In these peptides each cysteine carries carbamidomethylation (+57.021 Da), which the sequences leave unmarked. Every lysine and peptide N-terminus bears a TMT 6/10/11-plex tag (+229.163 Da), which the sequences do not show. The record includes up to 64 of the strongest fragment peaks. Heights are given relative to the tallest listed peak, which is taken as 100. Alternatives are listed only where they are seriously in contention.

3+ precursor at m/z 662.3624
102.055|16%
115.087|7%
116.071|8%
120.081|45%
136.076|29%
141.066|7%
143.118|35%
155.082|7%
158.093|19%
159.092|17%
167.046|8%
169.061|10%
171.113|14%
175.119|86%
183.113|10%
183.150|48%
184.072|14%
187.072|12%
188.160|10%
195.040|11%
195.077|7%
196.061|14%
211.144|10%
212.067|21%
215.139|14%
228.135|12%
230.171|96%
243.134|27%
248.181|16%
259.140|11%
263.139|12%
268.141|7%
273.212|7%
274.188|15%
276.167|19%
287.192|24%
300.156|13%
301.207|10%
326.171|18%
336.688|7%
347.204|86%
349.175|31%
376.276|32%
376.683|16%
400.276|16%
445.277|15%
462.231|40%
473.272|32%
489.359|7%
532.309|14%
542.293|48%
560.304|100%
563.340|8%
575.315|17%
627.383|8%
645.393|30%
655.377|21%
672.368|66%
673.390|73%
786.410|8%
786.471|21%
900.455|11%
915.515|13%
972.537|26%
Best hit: GWSILEGLNNPIDATR
P(correct): 0.99
Could also be: -
PTMs: only the fixed ones; Share of listed intensity explained: 75%; Bond coverage: 15 of 15; From protein: Uncharacterized protein (EMIHUDRAFT_444395, R1CGD3); Residues: 46-61; Neutral mass: 1984.065 Da; Order taken from the database: none
Fragment assignments: 102.055: imm(E), 143.118: internal-GL-CO, 158.093: y1-NH3, 159.092: imm(W), 169.061: internal-EG-H2O, 171.113: internal-GL, 175.119: y1, 183.150: internal-PI-CO, 187.072: internal-EG, 211.144: internal-PI, 215.139: internal-LE-CO, 228.135: internal-LN, 230.171: whole tag, 243.134: internal-LE, 259.140: y2-NH3, 276.167: y2, 287.192: b1, 300.156: internal-LEG, 326.171: internal-PID, 336.688: y6++, 347.204: y3, 445.277: a2, 462.231: y4, 473.272: b2, 532.309: a3, 542.293: b3-H2O, 560.304: b3, 575.315: y5, 645.393: a4, 655.377: b4-H2O, 672.368: y6, 673.390: b4, 786.410: y7, 786.471: b5, 900.455: y8, 915.515: b6, 972.537: b7

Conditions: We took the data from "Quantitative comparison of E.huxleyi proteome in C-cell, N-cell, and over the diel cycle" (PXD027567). Taxonomy: Emiliania huxleyi. For digestion, trypsin was used. These are HCD spectra acquired on Q Exactive HF.